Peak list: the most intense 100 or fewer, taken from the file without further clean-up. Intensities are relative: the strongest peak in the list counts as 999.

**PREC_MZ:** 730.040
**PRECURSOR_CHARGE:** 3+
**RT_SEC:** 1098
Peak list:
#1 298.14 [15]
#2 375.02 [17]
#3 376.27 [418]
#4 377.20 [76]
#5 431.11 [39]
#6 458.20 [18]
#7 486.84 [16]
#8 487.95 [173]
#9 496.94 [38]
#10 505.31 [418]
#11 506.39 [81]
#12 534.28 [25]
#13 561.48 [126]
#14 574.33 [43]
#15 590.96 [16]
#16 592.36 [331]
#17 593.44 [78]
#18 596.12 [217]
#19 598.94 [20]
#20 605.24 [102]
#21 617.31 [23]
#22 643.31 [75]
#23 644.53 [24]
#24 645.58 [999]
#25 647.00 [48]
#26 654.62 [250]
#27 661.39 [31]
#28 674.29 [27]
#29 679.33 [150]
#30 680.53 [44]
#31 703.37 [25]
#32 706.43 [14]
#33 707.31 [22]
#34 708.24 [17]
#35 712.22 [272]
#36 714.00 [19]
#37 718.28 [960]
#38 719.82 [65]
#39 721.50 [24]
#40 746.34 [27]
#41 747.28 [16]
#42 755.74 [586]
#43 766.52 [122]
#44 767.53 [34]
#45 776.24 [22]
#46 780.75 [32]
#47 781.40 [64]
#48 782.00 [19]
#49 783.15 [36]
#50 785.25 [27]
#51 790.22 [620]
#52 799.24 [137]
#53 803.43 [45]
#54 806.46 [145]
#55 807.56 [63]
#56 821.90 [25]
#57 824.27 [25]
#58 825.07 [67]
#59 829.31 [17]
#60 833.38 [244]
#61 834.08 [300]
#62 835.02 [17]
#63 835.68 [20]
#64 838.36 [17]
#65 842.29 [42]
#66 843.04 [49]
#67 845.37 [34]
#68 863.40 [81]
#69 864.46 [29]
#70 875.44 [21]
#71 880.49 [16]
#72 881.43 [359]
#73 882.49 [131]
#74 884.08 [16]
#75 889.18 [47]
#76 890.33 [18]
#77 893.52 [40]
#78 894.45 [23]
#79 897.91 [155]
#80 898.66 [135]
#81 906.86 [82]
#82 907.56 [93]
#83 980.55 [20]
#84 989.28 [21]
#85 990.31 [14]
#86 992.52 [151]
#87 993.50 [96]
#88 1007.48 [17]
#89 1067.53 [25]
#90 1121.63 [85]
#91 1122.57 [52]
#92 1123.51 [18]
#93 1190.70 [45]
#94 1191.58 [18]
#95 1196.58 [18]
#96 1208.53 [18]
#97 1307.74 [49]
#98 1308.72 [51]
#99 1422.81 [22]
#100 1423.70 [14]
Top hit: [TMT6plex]-SFENVSVESVDSSSEK[TMT6plex] [0.99]
PTMs: a TMT 6/10/11-plex tag on the N-terminus and a TMT 6/10/11-plex tag on K16; Cleavages seen: 12 of 15; From protein: Rho GTPase-activating protein 29 (ARHGAP29, Q52LW3); Organism: Homo sapiens; Neutral mass: 2187.098 Da; Residues whose order the peaks leave open: S1-N4
Annotation:
y1 376.27
y2 505.31
y3 592.36
y4 679.33
y5 766.52
y6 881.43
y8 1067.53
y8++ 534.28
y9 1196.58
b4 707.31
b5 806.46
b6 893.52
b7 992.52
b8 1121.63
b8++ 561.48
b9++ 605.24
b10 1307.74
b10++ 654.62
b11 1422.81
b11++ 712.22
b12++ 755.74
b13++ 799.24
b15++ 906.86
y3-H2O 574.33
y4-H2O 661.39
b6-H2O 875.44
b10-H2O++ 645.58
b12-H2O++ 746.34
b14-H2O++ 833.38
b15-H2O++ 897.91
y6-H2O or y14++ 863.40
y1 iso1 377.20
y2 iso1 506.39
y4 iso1 680.53
y5 iso1 767.53
b5 iso1 807.56
y6 iso1 882.49
b6 iso1 894.45
b7 iso1 993.50
b8 iso1 1122.57
b11 iso1 1423.70

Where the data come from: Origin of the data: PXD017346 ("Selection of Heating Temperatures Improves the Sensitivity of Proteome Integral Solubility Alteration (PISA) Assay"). Taxon: Homo sapiens. Sample conditions: material: cell line lysate. Enzyme used for proteolysis: trypsin. Acquired on Orbitrap Fusion with CID. Expect fragment mass errors of up to 0.5 m/z.